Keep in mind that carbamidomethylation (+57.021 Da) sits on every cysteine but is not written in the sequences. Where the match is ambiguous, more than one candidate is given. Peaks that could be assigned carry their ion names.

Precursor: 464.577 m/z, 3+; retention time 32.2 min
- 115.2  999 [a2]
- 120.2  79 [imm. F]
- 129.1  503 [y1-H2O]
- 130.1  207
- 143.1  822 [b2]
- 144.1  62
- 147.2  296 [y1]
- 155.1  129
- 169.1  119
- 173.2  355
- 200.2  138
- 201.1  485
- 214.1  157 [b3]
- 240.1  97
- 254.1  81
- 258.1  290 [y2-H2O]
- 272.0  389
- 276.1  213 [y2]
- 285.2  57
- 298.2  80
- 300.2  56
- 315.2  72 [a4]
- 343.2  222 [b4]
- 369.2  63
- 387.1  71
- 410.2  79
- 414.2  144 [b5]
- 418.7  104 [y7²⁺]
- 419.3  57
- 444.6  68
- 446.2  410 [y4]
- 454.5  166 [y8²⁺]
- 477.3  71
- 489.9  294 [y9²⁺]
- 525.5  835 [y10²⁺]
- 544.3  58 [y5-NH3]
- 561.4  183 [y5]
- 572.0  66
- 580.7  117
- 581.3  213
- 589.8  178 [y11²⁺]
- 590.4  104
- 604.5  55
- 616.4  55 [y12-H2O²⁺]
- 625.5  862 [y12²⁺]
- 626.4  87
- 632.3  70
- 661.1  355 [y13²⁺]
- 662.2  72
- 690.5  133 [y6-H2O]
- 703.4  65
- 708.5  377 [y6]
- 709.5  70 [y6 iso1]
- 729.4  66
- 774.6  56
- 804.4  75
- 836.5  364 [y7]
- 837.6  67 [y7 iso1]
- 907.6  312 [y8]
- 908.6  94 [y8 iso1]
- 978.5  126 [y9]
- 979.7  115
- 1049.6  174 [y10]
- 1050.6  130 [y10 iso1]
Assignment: AAAEAAAKFDGIEK, 0.99
Elemental formula: C61H98N16O21
Calculated monoisotopic mass: 1390.7092 Da
Matched intensity: 71%
Bonds covered: 12 of 13
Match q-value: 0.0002
Observed mass: 1390.709 Da
Order not fixed by the main ion series: G11-I12

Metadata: Sample origin: Methylorubrum extorquens PA1. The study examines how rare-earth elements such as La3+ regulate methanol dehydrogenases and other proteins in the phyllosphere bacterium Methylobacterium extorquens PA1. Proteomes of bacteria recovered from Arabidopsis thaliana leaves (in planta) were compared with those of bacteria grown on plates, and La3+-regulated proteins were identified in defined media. Sample conditions: strain: PA1; material: bacterial cells. The peptides come from proteins digested with trypsin. Acquired on Orbitrap Fusion with HCD. Expect fragment mass errors of up to 0.5 m/z.